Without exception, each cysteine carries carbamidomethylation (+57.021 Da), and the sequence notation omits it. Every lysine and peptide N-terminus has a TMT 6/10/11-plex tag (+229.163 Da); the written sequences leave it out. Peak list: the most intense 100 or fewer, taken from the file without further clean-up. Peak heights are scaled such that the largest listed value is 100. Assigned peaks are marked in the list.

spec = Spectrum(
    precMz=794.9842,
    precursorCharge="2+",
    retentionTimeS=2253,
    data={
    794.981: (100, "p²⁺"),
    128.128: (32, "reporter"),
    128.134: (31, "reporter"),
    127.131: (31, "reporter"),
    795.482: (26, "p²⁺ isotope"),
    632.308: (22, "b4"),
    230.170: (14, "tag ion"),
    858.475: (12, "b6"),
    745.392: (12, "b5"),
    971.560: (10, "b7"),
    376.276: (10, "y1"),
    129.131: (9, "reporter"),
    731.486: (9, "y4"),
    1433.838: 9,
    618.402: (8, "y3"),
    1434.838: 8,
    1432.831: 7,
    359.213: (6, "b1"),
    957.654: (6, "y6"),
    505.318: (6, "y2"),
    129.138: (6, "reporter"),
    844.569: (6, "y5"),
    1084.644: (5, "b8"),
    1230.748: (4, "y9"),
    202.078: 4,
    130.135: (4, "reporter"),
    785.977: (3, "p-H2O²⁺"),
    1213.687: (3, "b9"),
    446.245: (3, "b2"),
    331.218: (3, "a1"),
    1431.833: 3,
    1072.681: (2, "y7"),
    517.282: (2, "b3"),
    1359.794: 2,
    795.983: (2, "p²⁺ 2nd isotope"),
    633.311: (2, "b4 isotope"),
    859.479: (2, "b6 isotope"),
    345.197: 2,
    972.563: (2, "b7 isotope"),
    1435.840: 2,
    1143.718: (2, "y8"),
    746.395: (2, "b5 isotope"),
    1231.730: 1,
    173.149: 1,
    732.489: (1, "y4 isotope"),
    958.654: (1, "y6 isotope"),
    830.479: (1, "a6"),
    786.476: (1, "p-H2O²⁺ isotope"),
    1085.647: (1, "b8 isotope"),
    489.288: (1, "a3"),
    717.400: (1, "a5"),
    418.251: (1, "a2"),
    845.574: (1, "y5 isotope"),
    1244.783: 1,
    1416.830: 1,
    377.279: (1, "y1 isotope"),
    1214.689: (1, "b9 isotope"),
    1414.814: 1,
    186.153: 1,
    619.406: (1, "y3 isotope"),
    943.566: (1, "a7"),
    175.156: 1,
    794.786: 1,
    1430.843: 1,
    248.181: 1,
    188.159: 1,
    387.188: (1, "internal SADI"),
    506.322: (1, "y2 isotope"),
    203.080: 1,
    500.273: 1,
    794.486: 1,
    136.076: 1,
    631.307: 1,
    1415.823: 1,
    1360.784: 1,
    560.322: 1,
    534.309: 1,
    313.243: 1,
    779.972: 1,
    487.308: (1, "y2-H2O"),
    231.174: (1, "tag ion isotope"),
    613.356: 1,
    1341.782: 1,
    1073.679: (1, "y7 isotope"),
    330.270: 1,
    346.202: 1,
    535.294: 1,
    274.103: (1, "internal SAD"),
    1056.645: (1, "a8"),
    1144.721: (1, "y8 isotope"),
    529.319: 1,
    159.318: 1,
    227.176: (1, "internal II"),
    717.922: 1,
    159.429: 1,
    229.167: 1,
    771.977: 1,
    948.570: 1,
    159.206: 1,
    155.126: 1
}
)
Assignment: ESADIILLEK (prob. 99%)
Mods: only the fixed ones | Calculated mass: 1587.9489 Da | Precursor mass error: +3.1 ppm | Matched intensity: 88% | Bond coverage: 9 of 9 | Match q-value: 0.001 | Source protein: Magnesium-transporting ATPase, P-type 1 (mgtA, A0AAD0Z0D1) | Location: 658-667 | Order taken from the database: none

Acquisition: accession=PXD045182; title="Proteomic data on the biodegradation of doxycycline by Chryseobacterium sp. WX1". Material from Chryseobacterium sp. P567 was analysed. Experimental condition: strain: WX1; material: cells; time: 24 h; medium: doxycycline degradation medium. The peptides come from proteins digested with trypsin. Instrument: Orbitrap Exploris 480, HCD.